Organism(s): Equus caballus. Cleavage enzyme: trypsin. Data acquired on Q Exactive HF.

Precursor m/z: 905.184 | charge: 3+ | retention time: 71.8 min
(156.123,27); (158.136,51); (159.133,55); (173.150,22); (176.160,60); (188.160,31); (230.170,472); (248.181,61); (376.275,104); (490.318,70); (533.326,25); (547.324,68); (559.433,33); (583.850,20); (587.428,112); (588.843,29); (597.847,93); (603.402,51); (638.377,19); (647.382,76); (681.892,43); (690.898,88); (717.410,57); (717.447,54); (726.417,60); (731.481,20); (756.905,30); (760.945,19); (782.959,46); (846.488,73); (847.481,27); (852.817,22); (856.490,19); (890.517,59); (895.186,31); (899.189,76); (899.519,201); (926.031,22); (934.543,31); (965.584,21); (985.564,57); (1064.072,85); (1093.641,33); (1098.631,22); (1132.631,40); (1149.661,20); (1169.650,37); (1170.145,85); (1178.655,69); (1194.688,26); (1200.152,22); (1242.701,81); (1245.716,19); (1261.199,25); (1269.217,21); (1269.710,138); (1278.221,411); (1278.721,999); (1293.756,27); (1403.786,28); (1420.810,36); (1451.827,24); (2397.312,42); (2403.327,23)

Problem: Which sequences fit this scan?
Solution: (+229.16)-K(+229.16)GSSFQTVSALFRENLNK(+229.16)
Assignment confidence: 0.99

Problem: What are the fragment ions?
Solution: intact tag at 230.170, precursor-NH3^3+ at 899.519, b1 at 587.428, y1 at 376.275, b7^2+ at 597.847, b9^2+ at 690.898, b17^2+ 13C at 1170.145, y17^2+ at 1064.072, b8^2+ at 647.382, precursor-H2O^3+ at 899.189, y5 at 846.488, y2 at 490.318, b6^2+ at 547.324, b10^2+ at 726.417, y6-NH3 at 985.564, b10-H2O^2+ at 717.410, y4 at 717.447, y3 at 603.402, b11^2+ at 782.959, b9-H2O^2+ at 681.892, y7-NH3 at 1132.631, b17^2+ at 1169.650, y10 at 1420.810, a1 at 559.433, b6 at 1093.641, b13^2+ at 934.543, b7-H2O^2+ at 588.843, y10-NH3 at 1403.786, b12-H2O^2+ at 847.481, b8 at 1293.756, b7 at 1194.688, b10 at 1451.827, b13-NH3^2+ at 926.031, b5 at 965.584, y7 at 1149.661, b3 at 731.481, b12^2+ at 856.490, y8-NH3 at 1245.716, b8-H2O^2+ at 638.377

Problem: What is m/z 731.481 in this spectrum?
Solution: mz=731.481; ion=b3; description=the first 3 residues (KGS), charge 1+

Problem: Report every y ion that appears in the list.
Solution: y1, y2, y3, y4, y5, y7, y10 and y17.

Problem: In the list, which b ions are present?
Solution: b1, b3, b5, b6, b7, b8, b9, b10, b11, b12, b13 and b17.

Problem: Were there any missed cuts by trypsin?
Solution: Yes: after K1 and R13 (2 in all).